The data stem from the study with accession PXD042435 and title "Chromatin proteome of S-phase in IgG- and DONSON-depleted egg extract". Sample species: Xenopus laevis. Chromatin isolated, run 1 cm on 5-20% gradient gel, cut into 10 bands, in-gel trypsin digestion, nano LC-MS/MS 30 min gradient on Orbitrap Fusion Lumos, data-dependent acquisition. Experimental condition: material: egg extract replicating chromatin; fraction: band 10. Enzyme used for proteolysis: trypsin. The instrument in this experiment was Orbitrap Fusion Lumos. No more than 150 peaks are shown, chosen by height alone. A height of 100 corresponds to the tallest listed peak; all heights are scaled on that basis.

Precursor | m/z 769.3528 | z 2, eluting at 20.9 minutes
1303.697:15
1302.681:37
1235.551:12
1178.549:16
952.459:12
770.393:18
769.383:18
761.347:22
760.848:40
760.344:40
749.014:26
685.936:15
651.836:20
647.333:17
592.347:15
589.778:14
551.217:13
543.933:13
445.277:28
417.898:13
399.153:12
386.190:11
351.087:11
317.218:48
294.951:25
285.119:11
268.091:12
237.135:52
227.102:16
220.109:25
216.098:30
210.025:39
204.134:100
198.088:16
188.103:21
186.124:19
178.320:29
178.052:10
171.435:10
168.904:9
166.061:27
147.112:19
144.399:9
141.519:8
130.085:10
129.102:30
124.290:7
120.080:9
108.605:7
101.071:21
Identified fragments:
y1	147.112
y2	204.134
y3	317.218
y4	445.277
y5	592.347
y8	952.459
y10	1178.549
y10²⁺	589.778
b2	216.098
y1-H2O	129.102
y1-NH3	130.085
y2-H2O	186.124
b2-H2O	198.088
b3-H2O	285.119
a1	101.071
a2	188.103
parent-H2O²⁺	760.344
int(PE)	227.102
int(GPED)	399.153
imm(F)	120.080
parent-H2O²⁺+i	760.848
parent-H2O²⁺+2i	761.347
Call: QSSGPEDNMFQIGK (prob. 0.99)
Precursor error: +2.1 ppm; Bonds covered: 8 of 13; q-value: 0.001; Neutral mass: 1536.691 Da; Order not fixed by the main ion series: Q1-S2, S3-G4, P5-E6, D7-M9